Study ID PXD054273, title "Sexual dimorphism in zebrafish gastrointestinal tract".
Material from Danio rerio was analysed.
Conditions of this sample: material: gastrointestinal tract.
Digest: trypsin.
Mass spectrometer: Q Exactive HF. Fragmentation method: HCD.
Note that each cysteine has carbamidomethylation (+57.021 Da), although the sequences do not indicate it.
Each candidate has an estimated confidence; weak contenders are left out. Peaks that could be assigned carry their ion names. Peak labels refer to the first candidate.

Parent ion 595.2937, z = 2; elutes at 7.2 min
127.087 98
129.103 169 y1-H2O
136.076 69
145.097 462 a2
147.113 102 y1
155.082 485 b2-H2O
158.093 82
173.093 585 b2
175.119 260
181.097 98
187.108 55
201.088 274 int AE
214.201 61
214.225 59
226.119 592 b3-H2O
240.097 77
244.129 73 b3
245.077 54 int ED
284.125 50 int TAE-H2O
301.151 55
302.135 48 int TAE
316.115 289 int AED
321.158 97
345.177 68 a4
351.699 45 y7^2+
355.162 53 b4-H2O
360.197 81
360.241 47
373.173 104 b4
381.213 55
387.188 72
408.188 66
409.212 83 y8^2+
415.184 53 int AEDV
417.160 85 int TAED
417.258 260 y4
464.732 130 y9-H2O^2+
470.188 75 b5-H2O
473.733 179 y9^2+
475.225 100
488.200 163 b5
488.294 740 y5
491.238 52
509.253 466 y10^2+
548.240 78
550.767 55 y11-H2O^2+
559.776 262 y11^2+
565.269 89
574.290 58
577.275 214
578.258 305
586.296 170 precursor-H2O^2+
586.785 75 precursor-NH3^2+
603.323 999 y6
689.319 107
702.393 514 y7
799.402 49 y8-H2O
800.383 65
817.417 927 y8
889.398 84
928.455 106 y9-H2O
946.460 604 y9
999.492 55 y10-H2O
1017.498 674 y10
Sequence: ATAEDVDAGGRK
How sure: near certain
PTMs: none | Chemical formula: C47H80N16O20 | Monoisotopic mass: 1188.5735 Da | Precursor mass error: -0.5 ppm | Share of listed intensity explained: 80% | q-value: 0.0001 | Protein match: Latexin isoform X1 (lxn, A0A8M3ASB5) | Protein's organism: Danio rerio | Measured neutral mass: 1188.573 Da